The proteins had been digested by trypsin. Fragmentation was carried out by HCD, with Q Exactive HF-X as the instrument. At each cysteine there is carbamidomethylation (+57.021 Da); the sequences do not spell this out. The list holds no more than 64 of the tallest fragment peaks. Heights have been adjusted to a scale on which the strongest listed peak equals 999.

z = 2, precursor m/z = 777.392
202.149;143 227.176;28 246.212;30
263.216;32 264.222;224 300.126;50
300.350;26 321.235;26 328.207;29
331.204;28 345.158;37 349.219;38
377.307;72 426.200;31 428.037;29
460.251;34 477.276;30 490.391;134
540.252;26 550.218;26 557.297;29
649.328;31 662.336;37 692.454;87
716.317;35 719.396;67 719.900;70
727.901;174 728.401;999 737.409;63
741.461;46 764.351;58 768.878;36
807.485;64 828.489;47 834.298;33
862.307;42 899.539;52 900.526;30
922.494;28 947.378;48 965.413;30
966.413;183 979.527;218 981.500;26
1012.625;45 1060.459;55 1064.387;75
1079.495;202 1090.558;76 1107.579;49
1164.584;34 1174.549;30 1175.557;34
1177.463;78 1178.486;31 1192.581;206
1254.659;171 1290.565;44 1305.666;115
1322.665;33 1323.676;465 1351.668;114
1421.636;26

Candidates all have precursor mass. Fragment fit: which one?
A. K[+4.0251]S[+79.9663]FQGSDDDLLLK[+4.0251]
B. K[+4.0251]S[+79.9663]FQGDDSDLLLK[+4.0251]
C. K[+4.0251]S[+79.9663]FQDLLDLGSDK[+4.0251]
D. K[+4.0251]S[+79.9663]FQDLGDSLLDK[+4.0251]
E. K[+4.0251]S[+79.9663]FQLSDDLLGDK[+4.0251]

Answer B: K[+4.0251]S[+79.9663]FQGDDSDLLLK[+4.0251].

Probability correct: 99%
Fragment annotation:
202.15 → b2-H3PO4
227.18 → int LL
246.21 → y2-H2O
264.22 → y2
300.13 → b2
349.22 → b3-H3PO4
377.31 → y3
426.20 → b8-H3PO4++
477.28 → b4-H3PO4
490.39 → y4
540.25 → b10-H3PO4++
649.33 → b6-H3PO4
662.34 → y12-H3PO4++
692.45 → y6
728.40 → parent-H3PO4++
764.35 → b7-H3PO4
768.88 → parent-NH3++
807.49 → y7
922.49 → y8
966.41 → b9-H3PO4
979.53 → y9
1064.39 → b9
1079.50 → b10-H3PO4
1090.56 → y10-NH3
1107.58 → y10
1177.46 → b10
1192.58 → b11-H3PO4
1254.66 → y11
1290.57 → b11
1305.67 → b12-H3PO4
1323.68 → y12-H3PO4
1421.64 → y12